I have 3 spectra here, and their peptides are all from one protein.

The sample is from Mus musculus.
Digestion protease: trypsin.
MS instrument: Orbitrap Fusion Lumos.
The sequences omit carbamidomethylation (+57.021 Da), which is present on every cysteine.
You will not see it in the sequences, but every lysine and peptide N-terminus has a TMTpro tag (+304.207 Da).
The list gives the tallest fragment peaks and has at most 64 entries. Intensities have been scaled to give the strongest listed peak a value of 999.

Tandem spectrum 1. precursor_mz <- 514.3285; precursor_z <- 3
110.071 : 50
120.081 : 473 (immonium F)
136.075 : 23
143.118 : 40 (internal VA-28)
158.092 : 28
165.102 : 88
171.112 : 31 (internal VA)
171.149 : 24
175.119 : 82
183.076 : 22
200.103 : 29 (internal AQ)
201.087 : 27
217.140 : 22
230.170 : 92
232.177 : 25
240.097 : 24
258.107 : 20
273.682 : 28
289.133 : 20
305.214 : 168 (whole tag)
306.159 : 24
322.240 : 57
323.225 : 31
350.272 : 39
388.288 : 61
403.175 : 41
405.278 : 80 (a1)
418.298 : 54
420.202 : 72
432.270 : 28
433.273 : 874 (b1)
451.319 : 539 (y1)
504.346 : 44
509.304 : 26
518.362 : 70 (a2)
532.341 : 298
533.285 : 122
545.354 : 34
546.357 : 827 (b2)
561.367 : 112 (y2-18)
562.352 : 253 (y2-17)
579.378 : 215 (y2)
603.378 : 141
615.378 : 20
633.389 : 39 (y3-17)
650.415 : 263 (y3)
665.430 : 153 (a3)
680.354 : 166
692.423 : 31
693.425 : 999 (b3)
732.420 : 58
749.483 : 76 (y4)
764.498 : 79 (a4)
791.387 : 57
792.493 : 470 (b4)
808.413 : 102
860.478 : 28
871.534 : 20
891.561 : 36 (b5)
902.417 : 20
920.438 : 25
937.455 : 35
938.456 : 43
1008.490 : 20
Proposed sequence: QLFVVAQK, 99%

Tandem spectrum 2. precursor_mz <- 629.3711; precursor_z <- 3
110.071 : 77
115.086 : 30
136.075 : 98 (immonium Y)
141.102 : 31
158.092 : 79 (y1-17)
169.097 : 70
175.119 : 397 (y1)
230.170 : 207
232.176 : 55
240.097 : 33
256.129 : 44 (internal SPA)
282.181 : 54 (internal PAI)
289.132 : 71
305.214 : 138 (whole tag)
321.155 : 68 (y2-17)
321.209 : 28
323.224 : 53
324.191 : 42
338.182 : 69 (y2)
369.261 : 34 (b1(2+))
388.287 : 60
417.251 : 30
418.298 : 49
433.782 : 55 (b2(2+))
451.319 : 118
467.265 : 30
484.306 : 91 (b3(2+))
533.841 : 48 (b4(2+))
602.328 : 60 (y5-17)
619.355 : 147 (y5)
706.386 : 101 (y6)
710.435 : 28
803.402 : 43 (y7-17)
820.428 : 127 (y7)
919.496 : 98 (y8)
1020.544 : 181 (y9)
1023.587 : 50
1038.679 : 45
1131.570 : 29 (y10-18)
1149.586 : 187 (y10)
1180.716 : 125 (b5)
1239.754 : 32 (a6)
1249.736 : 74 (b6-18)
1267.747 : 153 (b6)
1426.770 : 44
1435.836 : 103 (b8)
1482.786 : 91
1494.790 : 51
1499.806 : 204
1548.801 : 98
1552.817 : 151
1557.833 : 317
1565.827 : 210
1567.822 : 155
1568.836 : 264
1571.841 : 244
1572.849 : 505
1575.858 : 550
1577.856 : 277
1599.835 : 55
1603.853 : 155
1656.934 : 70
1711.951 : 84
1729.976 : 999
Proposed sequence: KETVNSPAIYR, 99%

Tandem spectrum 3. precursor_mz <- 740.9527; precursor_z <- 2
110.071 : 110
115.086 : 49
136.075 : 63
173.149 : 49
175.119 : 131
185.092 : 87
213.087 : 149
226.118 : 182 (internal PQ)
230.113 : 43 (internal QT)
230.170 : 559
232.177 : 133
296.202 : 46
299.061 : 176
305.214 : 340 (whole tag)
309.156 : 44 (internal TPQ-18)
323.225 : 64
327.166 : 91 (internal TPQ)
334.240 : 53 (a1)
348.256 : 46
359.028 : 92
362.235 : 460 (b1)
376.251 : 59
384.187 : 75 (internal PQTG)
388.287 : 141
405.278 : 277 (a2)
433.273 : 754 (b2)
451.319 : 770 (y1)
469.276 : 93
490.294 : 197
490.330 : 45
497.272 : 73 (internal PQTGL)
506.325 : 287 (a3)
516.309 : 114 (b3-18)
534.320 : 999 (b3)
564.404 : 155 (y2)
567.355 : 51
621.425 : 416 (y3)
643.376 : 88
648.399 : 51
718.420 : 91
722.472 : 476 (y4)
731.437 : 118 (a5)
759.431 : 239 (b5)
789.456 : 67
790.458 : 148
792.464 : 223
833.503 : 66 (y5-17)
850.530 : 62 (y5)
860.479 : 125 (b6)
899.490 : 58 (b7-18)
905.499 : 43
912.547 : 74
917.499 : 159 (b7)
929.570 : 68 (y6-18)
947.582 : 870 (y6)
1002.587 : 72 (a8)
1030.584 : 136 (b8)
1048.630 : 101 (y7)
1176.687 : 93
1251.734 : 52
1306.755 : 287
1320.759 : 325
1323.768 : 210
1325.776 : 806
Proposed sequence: GATPQTGLK, 99%

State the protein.
Probable U3 small nucleolar RNA-associated protein 11 (Utp11, Q9CZJ1).

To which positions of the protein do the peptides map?
GATPQTGLK (181-189), QLFVVAQK (211-218), KETVNSPAIYR (236-246).

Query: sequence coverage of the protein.
covered=28; length=253 residues; coverage=11%